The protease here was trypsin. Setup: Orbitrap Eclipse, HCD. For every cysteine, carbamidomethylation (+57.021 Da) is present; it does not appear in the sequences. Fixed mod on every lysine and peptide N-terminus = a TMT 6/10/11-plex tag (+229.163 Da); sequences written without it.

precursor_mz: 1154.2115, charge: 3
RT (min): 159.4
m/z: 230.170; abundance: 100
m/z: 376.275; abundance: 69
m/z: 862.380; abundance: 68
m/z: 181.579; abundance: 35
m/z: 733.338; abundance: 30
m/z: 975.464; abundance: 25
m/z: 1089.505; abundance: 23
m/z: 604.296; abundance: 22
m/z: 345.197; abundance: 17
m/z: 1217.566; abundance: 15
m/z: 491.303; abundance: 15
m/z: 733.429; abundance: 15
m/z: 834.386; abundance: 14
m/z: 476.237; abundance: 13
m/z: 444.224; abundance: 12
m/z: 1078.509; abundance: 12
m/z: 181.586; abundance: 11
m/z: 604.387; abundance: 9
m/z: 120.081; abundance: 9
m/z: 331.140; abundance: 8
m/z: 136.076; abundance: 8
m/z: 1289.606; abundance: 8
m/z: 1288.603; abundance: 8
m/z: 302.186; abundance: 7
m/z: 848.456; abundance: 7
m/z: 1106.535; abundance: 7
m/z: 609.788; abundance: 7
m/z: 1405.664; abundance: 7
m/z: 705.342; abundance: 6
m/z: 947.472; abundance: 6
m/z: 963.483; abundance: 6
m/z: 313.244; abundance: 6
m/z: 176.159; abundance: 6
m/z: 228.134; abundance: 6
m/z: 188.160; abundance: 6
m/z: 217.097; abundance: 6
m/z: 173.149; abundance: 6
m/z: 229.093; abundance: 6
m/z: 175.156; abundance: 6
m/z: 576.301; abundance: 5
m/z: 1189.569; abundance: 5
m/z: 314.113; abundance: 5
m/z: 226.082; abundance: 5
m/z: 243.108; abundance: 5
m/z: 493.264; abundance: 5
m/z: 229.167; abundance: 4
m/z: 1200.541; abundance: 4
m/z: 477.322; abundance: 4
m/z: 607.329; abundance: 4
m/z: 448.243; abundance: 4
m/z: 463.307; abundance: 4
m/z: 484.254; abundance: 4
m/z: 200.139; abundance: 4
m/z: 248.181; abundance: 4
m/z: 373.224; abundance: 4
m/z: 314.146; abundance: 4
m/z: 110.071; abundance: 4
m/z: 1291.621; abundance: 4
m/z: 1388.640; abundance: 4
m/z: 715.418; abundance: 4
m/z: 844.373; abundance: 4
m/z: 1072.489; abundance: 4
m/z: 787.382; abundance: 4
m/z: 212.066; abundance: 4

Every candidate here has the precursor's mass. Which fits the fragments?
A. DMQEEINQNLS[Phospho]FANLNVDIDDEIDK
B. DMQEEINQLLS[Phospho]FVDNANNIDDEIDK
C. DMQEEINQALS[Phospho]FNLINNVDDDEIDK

It's C: DMQEEINQALS[Phospho]FNLINNVDDDEIDK. Matched b and y ion counts: 14 for A, 14 for B and 18 for C.

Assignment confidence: near certain
Annotated peaks:
mz,ion
376.28,y(1) +K
491.30,y(2) +D
604.39,y(3) +I
733.43,y(4) +E
848.46,y(5) +D
963.48,y(6) +D
1078.51,y(7) +D
1291.62,y(9) +NV
1405.66,y(10) +N
345.20,b(1) +D
476.24,b(2) +M
604.30,b(3) +Q
733.34,b(4) +E
862.38,b(5) +E
975.46,b(6) +I
1089.51,b(7) +N
1217.57,b(8) +Q
1288.60,b(9) +A
715.42,y(4)-H2O
1388.64,y(10)-NH3
844.37,b(5)-H2O
1072.49,b(7)-NH3
1200.54,b(8)-NH3
448.24,a(2)
576.30,a(3)
705.34,a(4)
834.39,a(5)
947.47,a(6)
1189.57,a(8)
200.14,internal IN-CO
228.13,internal IN
229.09,internal NN
243.11,internal NQ
314.15,internal NQA
120.08,Imm-F
230.17,intact tag
1289.61,b(9) iso1